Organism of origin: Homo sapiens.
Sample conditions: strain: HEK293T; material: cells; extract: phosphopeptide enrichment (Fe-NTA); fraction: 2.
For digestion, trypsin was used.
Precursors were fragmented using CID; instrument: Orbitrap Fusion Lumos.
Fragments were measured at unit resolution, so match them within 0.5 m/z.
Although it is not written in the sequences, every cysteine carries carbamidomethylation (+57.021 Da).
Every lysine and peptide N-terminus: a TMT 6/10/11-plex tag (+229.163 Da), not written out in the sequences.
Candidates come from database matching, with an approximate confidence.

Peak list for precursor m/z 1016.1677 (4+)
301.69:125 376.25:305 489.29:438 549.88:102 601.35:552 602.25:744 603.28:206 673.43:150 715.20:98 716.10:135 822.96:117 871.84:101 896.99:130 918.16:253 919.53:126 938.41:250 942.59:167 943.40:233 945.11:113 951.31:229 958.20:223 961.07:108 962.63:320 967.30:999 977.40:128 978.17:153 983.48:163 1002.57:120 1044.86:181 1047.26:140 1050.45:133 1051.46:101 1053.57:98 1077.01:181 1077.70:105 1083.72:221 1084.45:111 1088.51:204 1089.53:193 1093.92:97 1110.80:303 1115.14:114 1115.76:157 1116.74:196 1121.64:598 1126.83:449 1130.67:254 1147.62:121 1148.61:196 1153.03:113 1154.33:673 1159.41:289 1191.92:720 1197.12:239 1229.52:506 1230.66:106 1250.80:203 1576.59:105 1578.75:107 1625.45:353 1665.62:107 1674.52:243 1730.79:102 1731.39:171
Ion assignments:
| m/z | ion |
|---|---|
| 376.25 | y1 |
| 489.29 | y2 |
| 602.25 | y3 |
| 301.69 | y3^2 |
| 673.43 | y4 |
| 962.63 | y7 |
| 1077.01 | y17^2 |
| 983.48 | b6 |
| 549.88 | b7^2 |
| 871.84 | b11^2 |
| 919.53 | b19^3 |
| 1130.67 | b25^3 |
| 1730.79 | b26^2 |
| 1154.33 | b26^3 |
| 1191.92 | b27^3 |
| 1229.52 | b28^3 |
| 822.96 | b11-98^2 |
| 1121.64 | b26-98^3 |
| 603.28 | y3 M+1 |
Rank 1: QVIQREDS(ph)T(ph)S(ph)ES(ph)EDDSRDESQESSDALLK
Confidence in the match: very weak
Not ruled out: QVIQREDS(ph)T(ph)S(ph)ESEDDS(ph)RDESQESSDALLK - very weak; QVIQREDS(ph)T(ph)S(ph)ESEDDSRDES(ph)QESSDALLK - very weak
Localization is not certain.
Measured neutral mass: 4060.642 Da